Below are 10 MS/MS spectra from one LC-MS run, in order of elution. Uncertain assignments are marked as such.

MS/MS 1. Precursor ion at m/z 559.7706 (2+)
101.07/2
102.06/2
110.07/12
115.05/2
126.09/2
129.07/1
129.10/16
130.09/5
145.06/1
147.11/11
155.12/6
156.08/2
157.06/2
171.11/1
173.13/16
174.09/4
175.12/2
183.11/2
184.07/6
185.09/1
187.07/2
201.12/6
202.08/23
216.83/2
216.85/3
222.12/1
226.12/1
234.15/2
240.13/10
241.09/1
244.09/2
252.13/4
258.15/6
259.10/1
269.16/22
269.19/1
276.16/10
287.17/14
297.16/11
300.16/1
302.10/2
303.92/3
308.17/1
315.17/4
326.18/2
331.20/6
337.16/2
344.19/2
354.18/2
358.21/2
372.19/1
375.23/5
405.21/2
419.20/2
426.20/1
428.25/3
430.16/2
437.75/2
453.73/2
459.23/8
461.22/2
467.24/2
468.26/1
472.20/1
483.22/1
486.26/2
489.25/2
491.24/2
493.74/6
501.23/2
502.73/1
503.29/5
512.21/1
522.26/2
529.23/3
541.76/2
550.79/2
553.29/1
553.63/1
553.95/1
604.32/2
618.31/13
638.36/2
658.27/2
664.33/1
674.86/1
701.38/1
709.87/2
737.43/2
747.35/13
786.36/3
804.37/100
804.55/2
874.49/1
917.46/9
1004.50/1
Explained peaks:
101.07,Imm-Q
102.06,Imm-E
115.05,b2
129.10,y1-H2O
130.09,y1-NH3
145.06,internal GS
147.11,y1
171.11,internal LG
173.13,internal SL-CO
174.09,a3
183.11,internal SL-H2O
184.07,b3-H2O
187.07,internal GE
201.12,internal SL
202.08,b3
244.09,internal N[+0.9840]Q
258.15,y2-H2O
276.16,y2
287.17,a4
297.16,b4-H2O
300.16,internal LGE
302.10,internal GEN[+0.9840]
315.17,b4
344.19,a5
354.18,b5-H2O
372.19,b5
375.23,y3
430.16,internal GEN[+0.9840]Q
459.23,y8++
472.20,internal EN[+0.9840]QV
483.22,b6-H2O
486.26,y4-NH3
493.74,y9-H2O++
501.23,b6
503.29,y4
522.26,y10-H2O++
618.31,y5
747.35,y6
786.36,y7-H2O
804.37,y7
917.46,y8
Rank 1: GGSLGEN[+0.9840]QVEK [near certain]
Modified residues: deamidation on N7
Share of listed intensity explained: 70%
Cleavages seen: 9 of 10
Source protein: Caldesmon 1 (Cald1, E9QA15)

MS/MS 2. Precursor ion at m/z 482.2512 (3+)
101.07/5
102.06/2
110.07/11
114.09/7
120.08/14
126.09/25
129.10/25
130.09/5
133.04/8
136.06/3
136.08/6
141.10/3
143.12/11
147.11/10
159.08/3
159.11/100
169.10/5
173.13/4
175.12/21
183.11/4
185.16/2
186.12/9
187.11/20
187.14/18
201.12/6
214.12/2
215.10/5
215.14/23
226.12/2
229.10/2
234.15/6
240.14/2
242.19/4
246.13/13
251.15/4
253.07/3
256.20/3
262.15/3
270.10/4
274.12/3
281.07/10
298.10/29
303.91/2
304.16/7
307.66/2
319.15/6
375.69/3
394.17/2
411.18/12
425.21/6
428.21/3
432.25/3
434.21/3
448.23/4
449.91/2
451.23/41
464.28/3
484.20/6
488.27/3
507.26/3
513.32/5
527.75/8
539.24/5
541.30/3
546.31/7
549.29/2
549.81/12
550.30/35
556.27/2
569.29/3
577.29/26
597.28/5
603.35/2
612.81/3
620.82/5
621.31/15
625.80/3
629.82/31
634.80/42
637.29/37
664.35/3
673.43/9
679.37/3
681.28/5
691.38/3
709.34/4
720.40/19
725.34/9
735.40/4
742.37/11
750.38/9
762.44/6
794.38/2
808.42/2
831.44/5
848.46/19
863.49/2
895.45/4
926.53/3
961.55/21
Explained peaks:
101.07,Imm-Q
102.06,Imm-E
110.07,Imm-H
120.08,Imm-F
126.09,Imm-K(ac)-NH3
133.04,Imm-C(cam)
143.12,Imm-K(ac)
159.11,a2
169.10,b2-H2O
175.12,y1
187.11,b2
226.12,y3++
251.15,internal HL
270.10,internal C[+57.0215]H-CO
298.10,internal C[+57.0215]H
304.16,y2
411.18,internal C[+57.0215]HL
434.21,y3-NH3
448.23,b7++
451.23,y3
484.20,b4
541.30,y8-NH3++
549.81,y8++
550.30,y4
569.29,a5
597.28,b5
620.82,y9-H2O++
621.31,y9-NH3++
629.82,y9++
720.40,y5
725.34,b6
831.44,y6-NH3
848.46,y6
895.45,b7
961.55,y7
Rank 1: SVC[+57.0215]HLQK[+42.0106]VFER [very likely]
Modified residues: carbamidomethylation on C3 and acetylation on K7
Share of listed intensity explained: 55%
Cleavages seen: 9 of 10
Source protein: Annexin A2 (Anxa2, P07356)

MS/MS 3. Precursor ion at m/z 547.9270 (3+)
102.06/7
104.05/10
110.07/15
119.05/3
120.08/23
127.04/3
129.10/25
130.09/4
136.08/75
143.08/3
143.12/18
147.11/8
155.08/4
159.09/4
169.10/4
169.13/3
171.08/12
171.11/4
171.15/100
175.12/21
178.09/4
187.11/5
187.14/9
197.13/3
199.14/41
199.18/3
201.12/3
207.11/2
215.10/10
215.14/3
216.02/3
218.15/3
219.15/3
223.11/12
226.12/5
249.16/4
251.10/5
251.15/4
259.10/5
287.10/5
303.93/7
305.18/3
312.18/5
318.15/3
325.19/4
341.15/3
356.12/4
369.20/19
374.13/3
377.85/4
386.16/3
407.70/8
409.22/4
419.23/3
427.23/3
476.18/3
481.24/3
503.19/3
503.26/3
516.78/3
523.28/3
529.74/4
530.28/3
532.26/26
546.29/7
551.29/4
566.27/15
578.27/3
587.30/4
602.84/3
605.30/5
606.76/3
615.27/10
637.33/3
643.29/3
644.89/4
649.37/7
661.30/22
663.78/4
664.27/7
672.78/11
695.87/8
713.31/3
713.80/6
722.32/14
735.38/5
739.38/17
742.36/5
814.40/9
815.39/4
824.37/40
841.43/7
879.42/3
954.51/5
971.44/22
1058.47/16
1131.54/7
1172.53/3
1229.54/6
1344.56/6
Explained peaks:
102.06,Imm-E
110.07,Imm-H
120.08,Imm-F
136.08,Imm-Y
171.15,a2
175.12,y1
187.11,internal VN[+0.9840]-CO
199.14,b2
215.10,internal VN[+0.9840]
259.10,internal GNS
287.10,internal N[+0.9840]GN
312.18,y2
369.20,y3
374.13,internal N[+0.9840]GNS
386.16,internal VN[+0.9840]GN
529.74,y8++
532.26,y4
606.76,y10-NH3++
615.27,y10++
643.29,y5-H2O
661.30,y5
663.78,y11-H2O++
664.27,y11-NH3++
672.78,y11++
713.31,y12-H2O++
713.80,y12-NH3++
722.32,y12++
824.37,y6
971.44,y7
1058.47,y8
1229.54,y10
1344.56,y11
Rank 1: VVVN[+0.9840]GNSFYEYGHR [near certain]
Modified residues: deamidation on N4
Share of listed intensity explained: 60%
Cleavages seen: 11 of 13
Source protein: Galectin-4 (Lgals4, Q8K419)

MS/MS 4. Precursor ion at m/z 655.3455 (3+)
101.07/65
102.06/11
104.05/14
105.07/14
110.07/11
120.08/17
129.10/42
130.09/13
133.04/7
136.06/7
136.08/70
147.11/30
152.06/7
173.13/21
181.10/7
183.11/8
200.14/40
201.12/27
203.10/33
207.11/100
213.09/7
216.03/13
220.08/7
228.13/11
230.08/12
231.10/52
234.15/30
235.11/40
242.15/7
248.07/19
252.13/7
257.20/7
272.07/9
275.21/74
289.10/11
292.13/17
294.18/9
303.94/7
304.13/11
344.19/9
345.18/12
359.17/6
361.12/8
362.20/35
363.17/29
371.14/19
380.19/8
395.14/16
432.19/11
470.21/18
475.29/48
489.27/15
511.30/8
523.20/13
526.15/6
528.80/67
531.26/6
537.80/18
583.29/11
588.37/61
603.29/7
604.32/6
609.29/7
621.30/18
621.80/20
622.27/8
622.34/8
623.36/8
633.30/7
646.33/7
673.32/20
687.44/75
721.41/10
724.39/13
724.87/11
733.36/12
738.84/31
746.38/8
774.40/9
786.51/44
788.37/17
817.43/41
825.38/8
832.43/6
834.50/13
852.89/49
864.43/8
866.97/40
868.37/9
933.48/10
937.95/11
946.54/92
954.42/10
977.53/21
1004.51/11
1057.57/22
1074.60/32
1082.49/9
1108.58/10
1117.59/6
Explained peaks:
102.06,Imm-E
129.10,y1-H2O
130.09,y1-NH3
147.11,y1
203.10,a2
213.09,b2-H2O
231.10,b2
623.36,y10++
724.39,y12++
733.36,y5
817.43,y14++
832.43,y6
866.97,y15++
933.48,y7
1004.51,y8
1117.59,y9
Rank 1: TEVSVSDKLATVDEWRK isolated at M+1 [very likely]
Modified residues: none
Share of listed intensity explained: 16%
Cleavages seen: 10 of 16
Source protein: N-acylneuraminate cytidylyltransferase (Cmas, Q99KK2)

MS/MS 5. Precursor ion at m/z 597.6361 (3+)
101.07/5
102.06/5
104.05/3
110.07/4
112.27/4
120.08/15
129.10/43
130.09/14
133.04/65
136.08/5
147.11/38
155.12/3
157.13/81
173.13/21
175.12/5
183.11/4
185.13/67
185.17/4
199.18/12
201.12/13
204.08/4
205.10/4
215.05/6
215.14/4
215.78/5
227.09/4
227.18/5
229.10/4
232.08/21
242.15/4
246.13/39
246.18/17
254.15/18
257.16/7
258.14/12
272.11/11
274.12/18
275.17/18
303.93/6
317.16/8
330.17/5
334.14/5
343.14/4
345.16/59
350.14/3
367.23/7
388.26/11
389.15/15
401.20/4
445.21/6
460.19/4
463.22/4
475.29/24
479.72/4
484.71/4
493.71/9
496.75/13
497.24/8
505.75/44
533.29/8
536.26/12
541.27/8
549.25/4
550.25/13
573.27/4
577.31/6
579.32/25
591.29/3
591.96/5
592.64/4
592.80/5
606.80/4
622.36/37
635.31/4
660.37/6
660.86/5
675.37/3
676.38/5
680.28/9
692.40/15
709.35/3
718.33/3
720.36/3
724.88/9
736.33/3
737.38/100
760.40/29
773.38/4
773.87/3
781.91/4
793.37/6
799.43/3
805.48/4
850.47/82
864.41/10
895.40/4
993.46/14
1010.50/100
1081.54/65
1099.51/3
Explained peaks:
102.06,Imm-E
120.08,Imm-F
129.10,y1-H2O
130.09,y1-NH3
133.04,Imm-C(cam)
147.11,y1
246.18,y2
272.11,b2
343.14,b3
484.71,b8-H2O++
493.71,b8++
550.25,b9++
579.32,y5
591.96,prec-NH3+++
606.80,b10++
635.31,b11++
660.37,y11++
675.37,y6-NH3
692.40,y6
724.88,y12++
760.40,y13++
805.48,y7
1099.51,b9
Rank 1: C[+39.9949]KAERPTC[+57.0215]LLGFEVK [likely]

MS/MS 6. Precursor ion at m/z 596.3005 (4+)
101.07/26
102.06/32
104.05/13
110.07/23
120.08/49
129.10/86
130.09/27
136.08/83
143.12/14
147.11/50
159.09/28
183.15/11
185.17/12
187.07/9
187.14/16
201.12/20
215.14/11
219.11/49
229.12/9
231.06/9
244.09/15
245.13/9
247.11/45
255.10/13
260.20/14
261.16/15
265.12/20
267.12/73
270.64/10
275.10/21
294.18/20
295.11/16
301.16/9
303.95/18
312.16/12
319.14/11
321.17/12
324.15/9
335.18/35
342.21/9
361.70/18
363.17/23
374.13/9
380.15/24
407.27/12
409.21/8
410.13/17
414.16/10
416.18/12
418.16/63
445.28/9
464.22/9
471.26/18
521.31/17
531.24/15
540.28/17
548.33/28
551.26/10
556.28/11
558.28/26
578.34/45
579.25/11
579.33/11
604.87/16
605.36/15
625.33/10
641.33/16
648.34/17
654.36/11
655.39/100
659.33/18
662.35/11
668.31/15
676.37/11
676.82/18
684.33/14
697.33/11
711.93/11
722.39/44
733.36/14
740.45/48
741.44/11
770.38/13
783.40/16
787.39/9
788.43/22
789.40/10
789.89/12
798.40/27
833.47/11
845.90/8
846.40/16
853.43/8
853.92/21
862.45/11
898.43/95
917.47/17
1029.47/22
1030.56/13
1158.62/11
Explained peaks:
101.07,Imm-Q
102.06,Imm-E
110.07,Imm-H
120.08,Imm-F
129.10,y1-H2O
130.09,y1-NH3
147.11,y1
159.09,Imm-W
260.20,y2
261.16,y4++
270.64,b5-H2O++
319.14,internal GNF
321.17,b6-H2O++
342.21,b3
407.27,y3
471.26,b4
521.31,y4
540.28,b5-H2O
558.28,b5
578.34,y5
641.33,b6-H2O
648.34,y11++
659.33,b6
668.31,b11-NH3++
676.82,b11++
733.36,b12++
770.38,b7-NH3
787.39,b7
788.43,y7
789.40,y13-H2O++
789.89,y13-NH3++
798.40,y13++
846.40,b14++
853.43,y14-H2O++
853.92,y14-NH3++
917.47,y8
1030.56,y9
1158.62,y10
Rank 1: KVNESTQNWHQLEN[-17.0265]IGNFIK [likely]

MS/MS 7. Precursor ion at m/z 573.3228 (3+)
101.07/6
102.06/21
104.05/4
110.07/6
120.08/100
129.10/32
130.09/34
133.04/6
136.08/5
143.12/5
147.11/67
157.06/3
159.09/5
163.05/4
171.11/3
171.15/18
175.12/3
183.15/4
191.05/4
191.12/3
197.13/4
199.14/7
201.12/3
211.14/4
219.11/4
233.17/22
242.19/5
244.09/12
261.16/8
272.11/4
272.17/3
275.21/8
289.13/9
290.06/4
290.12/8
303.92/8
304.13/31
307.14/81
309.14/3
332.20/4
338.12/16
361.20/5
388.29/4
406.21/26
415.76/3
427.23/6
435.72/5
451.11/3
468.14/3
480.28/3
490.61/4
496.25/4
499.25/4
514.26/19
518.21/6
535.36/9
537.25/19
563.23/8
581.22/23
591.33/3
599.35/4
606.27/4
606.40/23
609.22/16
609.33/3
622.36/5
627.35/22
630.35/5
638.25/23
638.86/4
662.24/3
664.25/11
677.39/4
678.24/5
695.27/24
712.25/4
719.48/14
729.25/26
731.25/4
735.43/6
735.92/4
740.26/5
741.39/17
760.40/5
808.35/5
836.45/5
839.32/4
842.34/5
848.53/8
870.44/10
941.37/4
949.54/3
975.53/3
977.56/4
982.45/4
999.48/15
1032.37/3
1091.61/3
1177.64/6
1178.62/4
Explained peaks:
102.06,Imm-E
120.08,Imm-F
129.10,y1-H2O
130.09,y1-NH3
147.11,y1
275.21,y2
332.20,internal IAF
388.29,y3
415.76,y7-H2O++
427.23,b3
435.72,b7++
480.28,y8-H2O++
496.25,b4-H2O
514.26,b4
535.36,y4
599.35,a5
606.40,y5
627.35,b5
719.48,y6
741.39,b6
848.53,y7
870.44,b7
977.56,y8
982.45,b8-NH3
999.48,b8
1091.61,y9
Rank 1: [+27.9949]-RIESLNEEIAFLKK [very likely]
Modified residues: formylation on the N-terminus
Share of listed intensity explained: 42%
Cleavages seen: 11 of 13
Source protein: Desmin (Des, P31001)

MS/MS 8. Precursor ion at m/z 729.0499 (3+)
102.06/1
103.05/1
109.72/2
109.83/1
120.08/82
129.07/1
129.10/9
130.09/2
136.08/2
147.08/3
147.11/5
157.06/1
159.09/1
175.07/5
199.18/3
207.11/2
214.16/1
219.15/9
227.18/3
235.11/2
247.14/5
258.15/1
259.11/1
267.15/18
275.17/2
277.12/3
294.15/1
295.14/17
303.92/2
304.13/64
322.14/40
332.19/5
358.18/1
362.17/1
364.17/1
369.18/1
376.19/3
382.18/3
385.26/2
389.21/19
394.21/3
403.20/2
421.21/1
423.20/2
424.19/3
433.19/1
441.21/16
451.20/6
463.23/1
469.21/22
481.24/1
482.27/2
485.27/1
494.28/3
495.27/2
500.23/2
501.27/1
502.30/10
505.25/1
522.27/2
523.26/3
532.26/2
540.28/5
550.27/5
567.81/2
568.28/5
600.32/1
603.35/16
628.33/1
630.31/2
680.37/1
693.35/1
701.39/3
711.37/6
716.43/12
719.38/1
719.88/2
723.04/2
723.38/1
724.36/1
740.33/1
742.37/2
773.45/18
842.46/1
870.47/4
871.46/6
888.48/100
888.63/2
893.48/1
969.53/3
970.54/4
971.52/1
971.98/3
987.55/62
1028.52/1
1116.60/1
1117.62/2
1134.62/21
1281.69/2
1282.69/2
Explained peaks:
102.06,Imm-E
129.10,y1-H2O
130.09,y1-NH3
136.08,Imm-Y
147.11,y1
159.09,Imm-W
258.15,y2-NH3
275.17,y2
603.35,y6
716.43,y7
723.04,prec-NH3+++
Rank 1: TILDWDYYIERLGSAIQK isolated at M+1 [long shot]; else KIEASQTEFEKNVWSFLK isolated at M+1 [long shot]

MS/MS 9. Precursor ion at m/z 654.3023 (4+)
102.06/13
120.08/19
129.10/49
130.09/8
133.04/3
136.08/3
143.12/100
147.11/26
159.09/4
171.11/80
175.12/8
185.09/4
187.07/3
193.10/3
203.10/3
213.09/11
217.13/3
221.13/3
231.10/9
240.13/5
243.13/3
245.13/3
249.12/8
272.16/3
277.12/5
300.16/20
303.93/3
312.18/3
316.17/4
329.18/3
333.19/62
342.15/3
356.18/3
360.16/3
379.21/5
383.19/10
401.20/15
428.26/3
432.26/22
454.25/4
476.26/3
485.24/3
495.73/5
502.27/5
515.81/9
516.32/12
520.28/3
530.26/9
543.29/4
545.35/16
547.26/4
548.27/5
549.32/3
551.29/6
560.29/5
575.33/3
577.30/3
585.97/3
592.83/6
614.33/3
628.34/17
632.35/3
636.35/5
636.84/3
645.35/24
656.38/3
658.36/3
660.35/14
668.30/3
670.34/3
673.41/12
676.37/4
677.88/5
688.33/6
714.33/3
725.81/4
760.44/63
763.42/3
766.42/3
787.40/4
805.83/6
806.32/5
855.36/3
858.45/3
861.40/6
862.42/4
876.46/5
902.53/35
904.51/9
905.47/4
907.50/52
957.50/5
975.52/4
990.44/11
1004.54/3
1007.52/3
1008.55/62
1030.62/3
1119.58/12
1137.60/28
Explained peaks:
102.06,Imm-E
120.08,Imm-F
133.04,Imm-C(cam)
175.12,y1
312.18,y2
379.21,b6++
502.27,b8++
547.26,b4
632.35,a5
660.35,b5
668.30,b11++
714.33,y5
725.81,y12++
805.83,y13++
855.36,y14++
861.40,y6
Rank 1: QRDFLPFVC[+57.0215]DGC[+57.0215]SGIFC[+57.0215]LEHR isolated at M+1 [very likely]
Modified residues: carbamidomethylation on C9, carbamidomethylation on C12 and carbamidomethylation on C17
Share of listed intensity explained: 9%
Cleavages seen: 11 of 20
Source protein: AN1-type zinc finger protein 1 (Zfand1, Q8BFR6)

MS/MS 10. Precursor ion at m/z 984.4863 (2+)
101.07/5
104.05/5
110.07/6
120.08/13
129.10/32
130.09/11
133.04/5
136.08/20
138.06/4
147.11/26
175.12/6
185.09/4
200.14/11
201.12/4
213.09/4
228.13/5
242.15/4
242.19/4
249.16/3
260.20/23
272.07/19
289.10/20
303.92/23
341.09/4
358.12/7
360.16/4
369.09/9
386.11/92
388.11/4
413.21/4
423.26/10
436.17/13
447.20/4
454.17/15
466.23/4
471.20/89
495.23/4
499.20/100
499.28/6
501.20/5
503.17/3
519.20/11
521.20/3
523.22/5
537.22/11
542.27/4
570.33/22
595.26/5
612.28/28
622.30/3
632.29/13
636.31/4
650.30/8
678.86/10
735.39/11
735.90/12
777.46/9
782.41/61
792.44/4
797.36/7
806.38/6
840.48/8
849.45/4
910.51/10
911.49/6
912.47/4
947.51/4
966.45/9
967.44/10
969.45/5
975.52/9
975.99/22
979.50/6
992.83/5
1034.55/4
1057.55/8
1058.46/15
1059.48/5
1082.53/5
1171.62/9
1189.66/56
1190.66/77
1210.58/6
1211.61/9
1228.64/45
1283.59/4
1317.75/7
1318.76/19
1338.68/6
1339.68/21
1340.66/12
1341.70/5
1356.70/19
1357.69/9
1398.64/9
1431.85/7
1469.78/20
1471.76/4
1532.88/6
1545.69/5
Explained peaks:
101.07,Imm-Q
120.08,Imm-F
129.10,y1-H2O
130.09,y1-NH3
133.04,a1
136.08,Imm-Y
147.11,y1
185.09,internal PD-CO
213.09,internal PD
242.15,internal LQ
242.19,y2-H2O
260.20,y2
272.07,b2-NH3
289.10,b2
358.12,a3
360.16,internal PDF
369.09,b3-NH3
386.11,b3
423.26,y3
447.20,internal QGNF
471.20,a4
499.20,b4
523.22,internal PDFY
570.33,y4
595.26,b5-NH3
612.28,b5
636.31,internal PDFYL
678.86,y11++
735.39,y12++
735.90,y12++ M+1
782.41,y6
797.36,b7
910.51,y7
975.99,prec-NH3++
1058.46,b9
1171.62,y9
1211.61,y10-NH3
1228.64,y10
1338.68,y11-H2O
1339.68,y11-NH3
1356.70,y11
1398.64,b12
1469.78,y12
Rank 1: C[+57.0215]QN[-17.0265]ILQGNFKPDFYLK [likely]

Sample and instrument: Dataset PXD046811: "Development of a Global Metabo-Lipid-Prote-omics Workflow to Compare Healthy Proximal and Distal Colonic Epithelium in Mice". Sampled organism(s): Mus musculus. Conditions of this sample: genotype: wild type; health: healthy. Proteins were subjected to digestion with trypsin. Instrument: Q Exactive HF-X, HCD.